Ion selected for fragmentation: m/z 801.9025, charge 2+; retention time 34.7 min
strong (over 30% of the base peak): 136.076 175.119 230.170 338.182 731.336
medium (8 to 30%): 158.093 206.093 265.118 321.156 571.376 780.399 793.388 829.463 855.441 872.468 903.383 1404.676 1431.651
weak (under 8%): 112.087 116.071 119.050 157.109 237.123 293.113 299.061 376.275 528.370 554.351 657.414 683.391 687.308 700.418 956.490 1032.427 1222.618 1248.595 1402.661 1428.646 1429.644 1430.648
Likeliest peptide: (+229.16)-LK(+100.02)EGDTYEYR (prob. 0.90)
Mods: a TMT 6/10/11-plex tag on the N-terminus and succinylation on K2; Calculated monoisotopic mass: 1601.7776 Da; Error: +8.0 ppm; Explained intensity: 65%; Protein: Titin (Ttn, A2ASS6); Peptide ends: one end was not made by the enzyme
Peaks accounted for: {"112.09": "immonium R-NH3", "136.08": "immonium Y", "157.11": "y1-H2O", "158.09": "y1-NH3", "175.12": "y1", "230.17": "tag ion", "237.12": "int(TY-CO)", "265.12": "int(TY)", "293.11": "int(YE)", "321.16": "y2-NH3", "338.18": "y2", "731.34": "y5", "793.39": "p-NH3²⁺", "903.38": "y7", "1032.43": "y8", "1248.60": "b8-NH3"}

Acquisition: Species sampled: Mus musculus. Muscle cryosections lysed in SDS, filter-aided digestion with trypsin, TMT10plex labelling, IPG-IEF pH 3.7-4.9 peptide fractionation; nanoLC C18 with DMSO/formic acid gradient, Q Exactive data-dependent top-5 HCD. Conditions of this sample: strain: C57BL/6 background; material: tibialis anterior muscle; health: mixed: healthy and Duchenne muscular dystrophy models; time: 16 weeks of age; multiplexed genotypes: wild type, mdx, mdx52 (3 mice each); fraction: IEF fraction 22. The digest was prepared with trypsin. How were the spectra acquired? On Q Exactive, using HCD.